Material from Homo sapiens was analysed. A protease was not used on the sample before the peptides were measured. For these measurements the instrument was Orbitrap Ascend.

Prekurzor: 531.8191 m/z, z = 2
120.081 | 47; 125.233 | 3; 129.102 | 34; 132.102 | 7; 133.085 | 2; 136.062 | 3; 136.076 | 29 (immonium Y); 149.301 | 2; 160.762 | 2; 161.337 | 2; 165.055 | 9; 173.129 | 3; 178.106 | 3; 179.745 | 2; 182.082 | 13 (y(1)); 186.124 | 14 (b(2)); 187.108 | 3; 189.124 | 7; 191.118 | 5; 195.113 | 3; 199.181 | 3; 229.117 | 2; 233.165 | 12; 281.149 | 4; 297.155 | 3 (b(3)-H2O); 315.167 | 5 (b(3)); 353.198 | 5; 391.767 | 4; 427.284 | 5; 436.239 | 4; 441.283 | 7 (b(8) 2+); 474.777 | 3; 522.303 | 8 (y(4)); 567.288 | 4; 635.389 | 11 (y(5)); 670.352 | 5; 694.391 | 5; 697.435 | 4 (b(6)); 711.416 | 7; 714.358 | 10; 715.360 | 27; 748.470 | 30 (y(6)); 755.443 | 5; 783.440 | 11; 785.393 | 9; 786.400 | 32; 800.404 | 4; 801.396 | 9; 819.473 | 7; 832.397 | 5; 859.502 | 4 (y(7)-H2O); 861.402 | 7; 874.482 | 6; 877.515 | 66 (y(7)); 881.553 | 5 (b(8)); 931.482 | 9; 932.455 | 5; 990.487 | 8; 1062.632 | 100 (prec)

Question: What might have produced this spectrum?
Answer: {"GKELLRLAY": "confident"}

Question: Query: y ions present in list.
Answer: y1, y4, y5, y6 and y7.

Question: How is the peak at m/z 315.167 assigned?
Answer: The peak at m/z 315.167 belongs to b(3), i.e. the first 3 residues (GKE), charge 1+.

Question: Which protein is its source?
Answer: DNA damage-inducible transcript 4 protein (DDIT4, Q9NX09), residues 128 to 136.

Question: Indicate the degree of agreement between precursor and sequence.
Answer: The calculated m/z is 531.8189, so the error is +0.3 ppm.